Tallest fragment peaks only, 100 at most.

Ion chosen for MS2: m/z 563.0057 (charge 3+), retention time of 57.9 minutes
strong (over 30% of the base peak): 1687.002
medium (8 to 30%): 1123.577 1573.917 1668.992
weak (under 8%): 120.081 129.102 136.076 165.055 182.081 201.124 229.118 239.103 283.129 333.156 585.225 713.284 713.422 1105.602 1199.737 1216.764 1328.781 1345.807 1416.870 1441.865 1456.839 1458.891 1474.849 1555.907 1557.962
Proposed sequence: EVIEYARLRGIRVL
P(correct): 90%
Could also be: none found
Elemental formula: C76H131N23O20
Monoisotopic mass: 1685.9941 Da
Mass error: +0.7 ppm
Matched intensity: 66%
Bonds covered: 6 of 13
Source protein: Beta-hexosaminidase subunit alpha (HEXA, P06865)
Species: Homo sapiens
Neutral mass: 1685.995 Da
Assigned peaks:
p: 1687.002
y12: 1458.891
y12-17: 1441.865
y11-17: 1328.781
Y immonium: 136.076
y11: 1345.807
y10-17: 1199.737
y10: 1216.764
y13: 1557.962
a2: 201.124
b13: 1555.907
b12: 1456.839
b2: 229.118

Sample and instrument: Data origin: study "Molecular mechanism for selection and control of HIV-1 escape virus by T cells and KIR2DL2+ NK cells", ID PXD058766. Organisms in this study: Homo sapiens and Human immunodeficiency virus 1. Experimental condition: strain: CD4.221-C*12:02; material: B lymphoblastoid cells; treatment: HIV-1 NL4-3 PolV472A infection; genotype: virus Pol V472A mutant; time: 3 days post infection; extract: HLA class I peptides (W6/32 immunoprecipitation); fraction: even fraction pool. No enzymatic digestion preceded the measurement of these peptides. Instrument = Q Exactive HF.